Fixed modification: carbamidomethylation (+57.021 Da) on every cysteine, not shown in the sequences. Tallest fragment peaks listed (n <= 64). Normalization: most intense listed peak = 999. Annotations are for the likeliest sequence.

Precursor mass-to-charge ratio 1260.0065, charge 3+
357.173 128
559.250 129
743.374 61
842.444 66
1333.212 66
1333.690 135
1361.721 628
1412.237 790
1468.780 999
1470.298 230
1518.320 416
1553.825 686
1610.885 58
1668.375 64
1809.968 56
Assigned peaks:
1468.780  y28^2
1412.237  y27^2
1553.825  y30^2
1361.721  y26^2
1518.320  y29^2
559.250  b5
357.173  int(LQD)
1333.212  y25^2
842.444  b8
743.374  b7
1809.968  y17
Call: AMLQDIAVLTGGQVISEEIGLSLETATLEHLGNAKR - low
Measured neutral mass: 3776.998 Da

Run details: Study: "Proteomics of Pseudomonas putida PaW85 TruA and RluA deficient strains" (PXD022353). The biological source of the sample is Pseudomonas putida KT2440. Digestion was done with trypsin. Tandem mass spectra were obtained on LTQ Orbitrap XL.